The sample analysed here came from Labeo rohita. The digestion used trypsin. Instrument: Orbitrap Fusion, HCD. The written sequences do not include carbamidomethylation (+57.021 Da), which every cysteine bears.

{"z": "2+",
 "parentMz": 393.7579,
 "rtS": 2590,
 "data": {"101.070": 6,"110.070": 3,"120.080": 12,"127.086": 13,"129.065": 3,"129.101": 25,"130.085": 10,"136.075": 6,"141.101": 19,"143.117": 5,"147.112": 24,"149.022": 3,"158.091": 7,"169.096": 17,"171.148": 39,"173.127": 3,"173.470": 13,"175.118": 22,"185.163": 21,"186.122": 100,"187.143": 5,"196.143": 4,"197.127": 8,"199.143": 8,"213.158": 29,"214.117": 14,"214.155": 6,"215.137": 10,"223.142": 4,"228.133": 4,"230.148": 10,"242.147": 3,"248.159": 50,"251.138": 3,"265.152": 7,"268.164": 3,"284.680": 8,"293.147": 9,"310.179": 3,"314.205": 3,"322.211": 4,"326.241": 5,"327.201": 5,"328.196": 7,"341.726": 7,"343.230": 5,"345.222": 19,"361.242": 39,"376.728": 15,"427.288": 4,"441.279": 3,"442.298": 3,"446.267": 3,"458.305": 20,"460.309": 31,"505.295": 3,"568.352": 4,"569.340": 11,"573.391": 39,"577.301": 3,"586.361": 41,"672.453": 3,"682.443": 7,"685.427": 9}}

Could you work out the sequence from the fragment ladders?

Neutral mass 785.501 Da (precursor m/z 393.7579, 2+).

y series from the C-terminal end, starting value H2O + H+ (19.018):
y1 147.112: +128.094 = K
y2 248.159: +101.047 = T
y3 361.242: +113.083 = L/I
y4 460.309: +99.067 = V
y5 573.391: +113.082 = L/I
From the final y ion to the full peptide (MH+): 213.12 = a gap consistent with G + R, or N + V

b-ion series, N-terminus onward, starting at 1.007 (a proton):
b2 214.117: +213.110 = a gap consistent with G + R, or N + V
b3 327.201: +113.084 = L/I

From these steps alone: (213.110 Da)LVLTK. Any L could be I.

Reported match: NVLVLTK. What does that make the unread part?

NV accounts for the 213.110 gap (calc. 213.111).
Calculated mass 785.501 Da; observed 785.501 Da.

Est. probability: 0.99
Peaks accounted for: a2 (186.122); y2 (248.159); y5 (573.391); y3 (361.242); y4 (460.309); internal VL (213.158); y1-H2O (129.101); y1 (147.112); internal VL-CO (185.163); b2 (214.117); y1-NH3 (130.085); y2-H2O (230.148); internal LT (215.137); internal LT-H2O (197.127); internal LVL (326.241); y3-H2O (343.230); b3 (327.201); internal LT-CO (187.143); internal LVLT (427.288); y4-H2O (442.298); internal VLT (314.205)
Likely co-fragmented peptide: VVQIGLR/2 at m/z 392.76, with y1 (175.118); b2 (199.143); y3 (345.222); y4 (458.305); y5 (586.361); y6 (685.427)